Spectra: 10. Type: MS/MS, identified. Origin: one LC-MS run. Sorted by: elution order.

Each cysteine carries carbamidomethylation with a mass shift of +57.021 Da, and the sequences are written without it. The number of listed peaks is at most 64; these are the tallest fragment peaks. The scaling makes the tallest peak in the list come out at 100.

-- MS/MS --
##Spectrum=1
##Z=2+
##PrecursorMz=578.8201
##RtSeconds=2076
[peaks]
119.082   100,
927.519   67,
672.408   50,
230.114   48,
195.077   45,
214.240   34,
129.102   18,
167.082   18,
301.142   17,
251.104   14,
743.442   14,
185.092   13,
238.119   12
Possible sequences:
#1 TQPSAPVTVTR (0.90)
Peak labels:
| m/z | ion |
|---|---|
| 672.408 | y6 |
| 743.442 | y7 |
| 927.519 | y9 |
| 230.114 | b2 |

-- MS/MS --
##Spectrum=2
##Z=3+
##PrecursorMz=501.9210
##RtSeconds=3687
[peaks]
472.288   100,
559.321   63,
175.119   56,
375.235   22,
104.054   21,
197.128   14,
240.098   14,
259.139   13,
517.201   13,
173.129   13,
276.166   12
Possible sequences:
#1 MEQQIDSLSPVTR (0.99)
Peak labels:
| m/z | ion |
|---|---|
| 175.119 | y1 |
| 276.166 | y2 |
| 375.235 | y3 |
| 472.288 | y4 |
| 559.321 | y5 |
| 259.139 | y2-NH3 |
| 197.128 | int PV |
| 104.054 | immonium M |

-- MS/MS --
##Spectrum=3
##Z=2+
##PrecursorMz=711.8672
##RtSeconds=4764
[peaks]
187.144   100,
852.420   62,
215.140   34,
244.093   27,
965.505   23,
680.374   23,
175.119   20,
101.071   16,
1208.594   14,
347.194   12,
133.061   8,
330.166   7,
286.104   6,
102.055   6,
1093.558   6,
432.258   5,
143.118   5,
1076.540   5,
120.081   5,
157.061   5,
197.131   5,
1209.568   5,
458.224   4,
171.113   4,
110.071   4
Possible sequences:
#1 TLDQIGDTFGVTR (0.99)
Peak labels:
| m/z | ion |
|---|---|
| 175.119 | y1 |
| 432.258 | y4 |
| 680.374 | y6 |
| 852.420 | y8 |
| 965.505 | y9 |
| 1093.558 | y10 |
| 1208.594 | y11 |
| 215.140 | b2 |
| 330.166 | b3 |
| 458.224 | b4 |
| 1076.540 | y10-NH3 |
| 197.131 | b2-H2O |
| 187.144 | a2 |
| 143.118 | int IG-CO |
| 171.113 | int IG |
| 244.093 | int DQ |
| 101.071 | immonium Q |
| 120.081 | immonium F |

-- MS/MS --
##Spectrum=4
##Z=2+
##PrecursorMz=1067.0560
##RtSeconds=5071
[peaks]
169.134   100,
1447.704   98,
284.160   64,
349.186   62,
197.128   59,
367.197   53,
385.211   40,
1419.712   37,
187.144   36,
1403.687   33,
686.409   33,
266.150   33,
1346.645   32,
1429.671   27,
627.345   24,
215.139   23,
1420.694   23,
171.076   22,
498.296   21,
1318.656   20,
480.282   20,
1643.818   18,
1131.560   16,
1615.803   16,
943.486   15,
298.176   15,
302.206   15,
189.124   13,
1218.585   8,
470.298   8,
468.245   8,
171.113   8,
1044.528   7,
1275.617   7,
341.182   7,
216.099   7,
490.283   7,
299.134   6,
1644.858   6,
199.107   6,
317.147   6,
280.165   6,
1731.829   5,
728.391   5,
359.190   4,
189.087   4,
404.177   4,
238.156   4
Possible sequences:
#1 LRDLETTNTSSGATPVSTIGL (0.99)
Peak labels:
| m/z | ion |
|---|---|
| 189.124 | y2 |
| 302.206 | y3 |
| 490.283 | y5 |
| 686.409 | y7 |
| 498.296 | b4 |
| 627.345 | b5 |
| 728.391 | b6 |
| 943.486 | b8 |
| 1044.528 | b9 |
| 1131.560 | b10 |
| 1218.585 | b11 |
| 1275.617 | b12 |
| 1346.645 | b13 |
| 1447.704 | b14 |
| 1643.818 | b16 |
| 171.113 | y2-H2O |
| 1429.671 | b14-H2O |
| 1318.656 | a13 |
| 1419.712 | a14 |
| 216.099 | int SGA |
| 266.150 | int PVS-H2O |
| 280.165 | int TPV-H2O |
| 284.160 | int PVS |
| 298.176 | int TPV |
| 299.134 | int TTN-H2O |
| 317.147 | int TTN |
| 359.190 | int STIG |
| 404.177 | int TNTS |

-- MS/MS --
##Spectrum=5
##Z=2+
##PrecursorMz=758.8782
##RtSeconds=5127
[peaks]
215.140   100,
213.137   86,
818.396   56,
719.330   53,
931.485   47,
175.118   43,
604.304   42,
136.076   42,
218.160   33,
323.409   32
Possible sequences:
#1 ELDLDLVDAQETR (0.90)
Peak labels:
| m/z | ion |
|---|---|
| 175.118 | y1 |
| 604.304 | y5 |
| 719.330 | y6 |
| 818.396 | y7 |
| 931.485 | y8 |
| 215.140 | a2 |

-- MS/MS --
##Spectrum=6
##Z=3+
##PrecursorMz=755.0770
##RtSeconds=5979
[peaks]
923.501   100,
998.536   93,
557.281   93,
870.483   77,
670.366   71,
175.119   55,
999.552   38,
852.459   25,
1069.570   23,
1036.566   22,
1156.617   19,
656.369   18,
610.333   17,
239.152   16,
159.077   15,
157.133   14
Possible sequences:
#1 VRPEQLEALASAGASLLGTSHR (0.99)
Peak labels:
| m/z | ion |
|---|---|
| 175.119 | y1 |
| 557.281 | y5 |
| 670.366 | y6 |
| 870.483 | y8 |
| 998.536 | y10 |
| 1069.570 | y11 |
| 1156.617 | y12 |
| 610.333 | b5 |
| 852.459 | b7 |
| 923.501 | b8 |
| 1036.566 | b9 |
| 239.152 | b2-NH3 |
| 159.077 | int AS |

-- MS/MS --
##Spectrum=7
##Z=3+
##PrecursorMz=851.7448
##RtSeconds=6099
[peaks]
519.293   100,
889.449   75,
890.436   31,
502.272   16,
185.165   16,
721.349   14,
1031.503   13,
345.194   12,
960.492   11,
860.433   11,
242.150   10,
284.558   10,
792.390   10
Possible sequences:
#1 GALEDAGAMEYTTIVAAPASDPAGFK (0.90)
Peak labels:
| m/z | ion |
|---|---|
| 519.293 | y5 |
| 721.349 | y7 |
| 792.390 | y8 |
| 889.449 | y9 |
| 960.492 | y10 |
| 1031.503 | y11 |
| 242.150 | b3 |
| 502.272 | y5-NH3 |
| 860.433 | y17-H2O++ |

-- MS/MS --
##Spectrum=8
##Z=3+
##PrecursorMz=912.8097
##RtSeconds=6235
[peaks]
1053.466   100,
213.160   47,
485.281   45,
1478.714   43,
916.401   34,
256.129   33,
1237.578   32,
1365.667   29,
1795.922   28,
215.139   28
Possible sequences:
#1 VITTAAGNNVAFVLQALHSNDDNPVR (0.90)
Peak labels:
| m/z | ion |
|---|---|
| 485.281 | y4 |
| 916.401 | y8 |
| 1053.466 | y9 |
| 1237.578 | y11 |
| 1365.667 | y12 |
| 1478.714 | y13 |
| 1795.922 | y16 |
| 213.160 | b2 |
| 215.139 | int IT |

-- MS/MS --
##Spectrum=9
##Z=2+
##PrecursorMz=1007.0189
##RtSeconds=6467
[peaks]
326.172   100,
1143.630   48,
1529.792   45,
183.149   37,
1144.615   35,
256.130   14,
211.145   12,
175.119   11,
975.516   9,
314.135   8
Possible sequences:
#1 SAPIDPTSTPAWSELTALR (0.90)
Peak labels:
| m/z | ion |
|---|---|
| 175.119 | y1 |
| 975.516 | y8 |
| 1143.630 | y10 |
| 1529.792 | y14 |
| 256.130 | b3 |
| 314.135 | int DPT |
| 326.172 | int PID |

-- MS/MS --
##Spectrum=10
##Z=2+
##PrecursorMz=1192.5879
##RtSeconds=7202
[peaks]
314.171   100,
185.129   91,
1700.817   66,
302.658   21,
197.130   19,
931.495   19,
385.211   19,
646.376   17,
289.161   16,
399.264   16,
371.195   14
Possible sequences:
#1 LAEIAADPVEVDDDVADMIINR (0.90)
Peak labels:
| m/z | ion |
|---|---|
| 289.161 | y2 |
| 646.376 | y5 |
| 931.495 | y8 |
| 1700.817 | y15 |
| 185.129 | b2 |
| 314.171 | b3 |
| 197.130 | int PV |
| 371.195 | int IAAD |
| 385.211 | int AEIA |

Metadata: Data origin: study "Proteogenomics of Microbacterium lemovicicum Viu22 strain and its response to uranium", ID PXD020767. The analysed material came from Microbacterium sp. LEw-1055. The sample: strain: Viu22. The proteins were cleaved with trypsin. Acquisition was done on Q Exactive HF.